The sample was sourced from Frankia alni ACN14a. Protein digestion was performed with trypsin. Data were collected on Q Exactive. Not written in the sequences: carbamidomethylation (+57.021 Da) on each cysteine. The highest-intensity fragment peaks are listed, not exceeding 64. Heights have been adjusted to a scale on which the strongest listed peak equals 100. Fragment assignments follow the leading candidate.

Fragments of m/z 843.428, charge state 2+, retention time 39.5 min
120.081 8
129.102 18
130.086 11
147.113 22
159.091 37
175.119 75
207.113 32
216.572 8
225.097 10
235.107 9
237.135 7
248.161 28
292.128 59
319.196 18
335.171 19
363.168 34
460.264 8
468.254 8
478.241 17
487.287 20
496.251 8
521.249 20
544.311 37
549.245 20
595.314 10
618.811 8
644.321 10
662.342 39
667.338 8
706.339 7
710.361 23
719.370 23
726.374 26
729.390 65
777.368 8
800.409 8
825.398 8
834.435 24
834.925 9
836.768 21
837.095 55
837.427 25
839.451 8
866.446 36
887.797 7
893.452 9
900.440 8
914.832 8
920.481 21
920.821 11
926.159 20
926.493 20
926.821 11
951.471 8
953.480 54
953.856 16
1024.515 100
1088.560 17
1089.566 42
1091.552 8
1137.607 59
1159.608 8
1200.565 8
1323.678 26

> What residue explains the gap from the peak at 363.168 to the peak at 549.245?
Peak-to-peak difference 186.077; matches tryptophan (W), residue mass 186.079.

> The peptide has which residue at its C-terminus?
K, that is, lysine.

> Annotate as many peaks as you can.
y1 at 147.113, y2 at 248.161, y3 at 319.196, y5 at 487.287, y6 at 544.311, y8 at 729.390, y9 at 866.446, y10 at 953.480, y11 at 1024.515, y12 at 1137.607, y13 at 1323.678, y15²⁺ at 726.374, b2 at 235.107, b3 at 292.128, b4 at 363.168, b5 at 549.245, y1-H2O at 129.102, y1-NH3 at 130.086, b6-H2O at 644.321, a2 at 207.113, a4 at 335.171, a5 at 521.249, internal-SH at 225.097, Imm-F at 120.081, Imm-W at 159.091

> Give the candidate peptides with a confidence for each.
SFGAWLASHGQGPAATK
Certainty: high, 99%

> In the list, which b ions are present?
b2, b3, b4 and b5.

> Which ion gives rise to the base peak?
m/z 1024.515 = y11; the last 11 residues (ASHGQGPAATK), charge 1+.

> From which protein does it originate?
Squalene/phytoene dehydrogenase (FRAAL1430, Q0RQT5), residues 168 to 184.